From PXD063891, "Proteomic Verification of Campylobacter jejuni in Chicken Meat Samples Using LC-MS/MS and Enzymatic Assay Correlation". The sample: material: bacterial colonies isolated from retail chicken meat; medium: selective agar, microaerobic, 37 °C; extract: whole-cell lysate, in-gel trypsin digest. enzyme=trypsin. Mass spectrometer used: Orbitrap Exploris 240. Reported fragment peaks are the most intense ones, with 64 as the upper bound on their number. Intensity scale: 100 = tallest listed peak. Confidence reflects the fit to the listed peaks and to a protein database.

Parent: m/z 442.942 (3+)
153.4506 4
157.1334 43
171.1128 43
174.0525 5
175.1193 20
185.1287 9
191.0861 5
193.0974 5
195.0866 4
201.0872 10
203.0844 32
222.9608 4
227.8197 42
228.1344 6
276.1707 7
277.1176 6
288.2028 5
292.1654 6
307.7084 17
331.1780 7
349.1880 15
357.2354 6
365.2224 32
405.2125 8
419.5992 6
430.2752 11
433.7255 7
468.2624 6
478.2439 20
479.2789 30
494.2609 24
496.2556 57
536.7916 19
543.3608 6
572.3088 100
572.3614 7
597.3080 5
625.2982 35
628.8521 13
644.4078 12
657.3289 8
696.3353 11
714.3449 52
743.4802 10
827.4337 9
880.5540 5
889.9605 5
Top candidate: APTSVKVTLAALR
Probability: 0.90
Not ruled out: none close
PTMs: none
Formula: C59H107N17O17
Calculated mass: 1325.8031 Da
Intensity explained: 8%
Residues the ladder does not order: A1-K6
What each peak is: 175.1193 = y1 | 644.4078 = y6 | 430.2752 = y4 | 743.4802 = y7 | 543.3608 = y5 | 288.2028 = y2